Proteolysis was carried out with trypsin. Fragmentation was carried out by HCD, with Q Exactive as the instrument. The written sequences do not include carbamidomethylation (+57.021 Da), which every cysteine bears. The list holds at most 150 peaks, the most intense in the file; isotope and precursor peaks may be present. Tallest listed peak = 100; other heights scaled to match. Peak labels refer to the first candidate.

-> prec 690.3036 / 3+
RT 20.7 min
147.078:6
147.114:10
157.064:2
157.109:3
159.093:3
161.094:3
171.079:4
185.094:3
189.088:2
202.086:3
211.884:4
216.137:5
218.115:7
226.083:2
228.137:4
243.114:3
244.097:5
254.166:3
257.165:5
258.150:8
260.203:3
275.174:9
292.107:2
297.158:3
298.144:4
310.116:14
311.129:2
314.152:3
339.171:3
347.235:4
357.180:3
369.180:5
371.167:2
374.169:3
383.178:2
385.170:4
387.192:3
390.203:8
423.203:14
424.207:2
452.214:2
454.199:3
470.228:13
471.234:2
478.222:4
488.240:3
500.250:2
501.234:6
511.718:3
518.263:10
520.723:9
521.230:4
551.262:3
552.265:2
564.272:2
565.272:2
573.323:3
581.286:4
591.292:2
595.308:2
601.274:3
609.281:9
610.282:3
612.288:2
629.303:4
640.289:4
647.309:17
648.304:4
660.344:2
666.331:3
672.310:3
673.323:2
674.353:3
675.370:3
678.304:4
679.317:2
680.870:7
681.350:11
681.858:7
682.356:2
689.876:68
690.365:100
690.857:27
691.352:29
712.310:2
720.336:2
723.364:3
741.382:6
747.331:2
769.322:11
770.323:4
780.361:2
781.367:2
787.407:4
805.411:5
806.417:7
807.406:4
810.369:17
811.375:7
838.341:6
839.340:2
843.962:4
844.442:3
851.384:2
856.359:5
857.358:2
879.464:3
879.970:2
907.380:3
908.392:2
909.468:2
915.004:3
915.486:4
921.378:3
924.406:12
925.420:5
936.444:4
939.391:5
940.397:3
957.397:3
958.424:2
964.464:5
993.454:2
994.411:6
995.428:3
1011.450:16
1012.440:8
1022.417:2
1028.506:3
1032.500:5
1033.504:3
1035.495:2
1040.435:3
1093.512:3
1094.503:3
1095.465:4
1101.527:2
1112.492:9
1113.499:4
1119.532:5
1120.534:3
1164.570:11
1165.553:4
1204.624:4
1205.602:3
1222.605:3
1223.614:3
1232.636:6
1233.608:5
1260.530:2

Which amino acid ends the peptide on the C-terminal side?
Lysine, written K.

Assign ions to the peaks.
147.114	y1
275.174	y2
390.203	y3
518.263	y4
647.309	y5
810.369	y6
924.406	y7
1011.450	y8
1112.492	y9
310.116	b3
423.203	b4
609.281	b5
769.322	b6
856.359	b7
957.397	b8
257.165	y2-H2O
258.150	y2-NH3
500.250	y4-H2O
501.234	y4-NH3
629.303	y5-H2O
907.380	y7-NH3
454.199	y7-NH3^2+
993.454	y8-H2O
994.411	y8-NH3
1094.503	y9-H2O
1095.465	y9-NH3
292.107	b3-H2O
838.341	b7-H2O
939.391	b8-H2O
1040.435	b9-H2O
520.723	b9-H2O^2+
581.286	a5
161.094	int. ST-CO
171.079	int. ST-H2O
189.088	int. ST
202.086	int. SN
244.097	int. QD
159.093	imm. W
424.207	b4 iso1
521.230	b9-H2O^2+ iso1
610.282	b5 iso1
770.323	b6 iso1
811.375	y6 iso1
839.340	b7-H2O iso1
857.358	b7 iso1
940.397	b8-H2O iso1
1113.499	y9 iso1

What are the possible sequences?
DGHLWCSTTSNYEQDQK
Match confidence: very high, 99%